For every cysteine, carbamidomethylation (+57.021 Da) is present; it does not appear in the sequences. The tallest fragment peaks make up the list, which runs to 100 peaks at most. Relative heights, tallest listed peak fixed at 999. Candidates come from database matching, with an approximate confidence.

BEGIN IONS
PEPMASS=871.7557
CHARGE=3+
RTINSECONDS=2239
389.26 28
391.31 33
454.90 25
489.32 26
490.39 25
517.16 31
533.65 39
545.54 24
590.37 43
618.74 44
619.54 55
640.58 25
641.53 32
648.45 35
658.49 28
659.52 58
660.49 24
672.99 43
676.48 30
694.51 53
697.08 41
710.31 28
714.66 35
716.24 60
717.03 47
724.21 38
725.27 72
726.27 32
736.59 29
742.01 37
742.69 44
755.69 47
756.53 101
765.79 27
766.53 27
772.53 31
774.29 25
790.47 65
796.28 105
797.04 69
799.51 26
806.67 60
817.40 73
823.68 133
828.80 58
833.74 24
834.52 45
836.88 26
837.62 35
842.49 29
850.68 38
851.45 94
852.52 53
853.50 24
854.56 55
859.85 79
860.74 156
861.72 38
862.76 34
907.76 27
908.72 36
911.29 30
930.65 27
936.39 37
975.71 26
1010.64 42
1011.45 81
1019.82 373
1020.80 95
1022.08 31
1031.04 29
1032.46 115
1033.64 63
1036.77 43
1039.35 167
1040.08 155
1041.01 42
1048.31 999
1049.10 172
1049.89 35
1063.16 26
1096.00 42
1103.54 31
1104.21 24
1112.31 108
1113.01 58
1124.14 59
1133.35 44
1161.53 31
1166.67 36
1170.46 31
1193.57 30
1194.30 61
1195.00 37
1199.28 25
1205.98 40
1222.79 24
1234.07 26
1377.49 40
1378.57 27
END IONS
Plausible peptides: unassigned
Observed mass: 2612.245 Da

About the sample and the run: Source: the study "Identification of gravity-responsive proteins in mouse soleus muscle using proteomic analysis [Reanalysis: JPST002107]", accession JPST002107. The analysed material came from Mus musculus. Peptides were generated by digestion with trypsin. Instrument of acquisition: LTQ Orbitrap Elite. MS2 resolution: low (0.5 m/z tolerance).